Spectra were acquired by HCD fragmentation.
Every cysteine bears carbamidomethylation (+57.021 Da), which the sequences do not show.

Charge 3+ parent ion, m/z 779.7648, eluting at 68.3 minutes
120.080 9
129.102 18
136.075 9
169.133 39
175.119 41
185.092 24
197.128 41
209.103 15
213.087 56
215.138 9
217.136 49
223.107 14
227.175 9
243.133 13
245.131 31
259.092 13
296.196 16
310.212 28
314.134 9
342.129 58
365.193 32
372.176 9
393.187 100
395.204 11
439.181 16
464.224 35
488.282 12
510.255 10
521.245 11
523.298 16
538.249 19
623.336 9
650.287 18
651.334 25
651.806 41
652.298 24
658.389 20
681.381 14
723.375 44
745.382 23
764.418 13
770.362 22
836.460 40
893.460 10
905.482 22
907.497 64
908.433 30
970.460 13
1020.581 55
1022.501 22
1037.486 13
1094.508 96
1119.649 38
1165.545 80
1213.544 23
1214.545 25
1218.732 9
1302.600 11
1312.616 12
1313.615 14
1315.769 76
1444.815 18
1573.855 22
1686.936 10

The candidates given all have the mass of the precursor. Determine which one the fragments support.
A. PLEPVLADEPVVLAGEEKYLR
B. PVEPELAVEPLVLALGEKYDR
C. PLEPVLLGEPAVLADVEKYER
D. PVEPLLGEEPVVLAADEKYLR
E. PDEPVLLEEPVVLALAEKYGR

Selected: E, PDEPVLLEEPVVLALAEKYGR. Compare the matched b and y ions: 1 for A, 2 for B, 1 for C, 2 for D and 21 for E.

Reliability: 0.99
Peak labels:
175.119: y1
395.204: y3
523.298: y4
723.375: y6
836.460: y7
907.497: y8
1020.581: y9
1119.649: y10
1315.769: y12
658.389: y12++
1444.815: y13
1573.855: y14
1686.936: y15
213.087: b2
342.129: b3
439.181: b4
538.249: b5
651.334: b6
764.418: b7
893.460: b8
1022.501: b9
185.092: a2
314.134: a3
510.255: a5
623.336: a6
169.133: int PV-CO
197.128: int PV
215.138: int LE-CO
227.175: int LL
243.133: int LE
259.092: int EE
296.196: int PVV
310.212: int PVL
372.176: int LEE
681.381: int PVLLEE
136.075: Imm-Y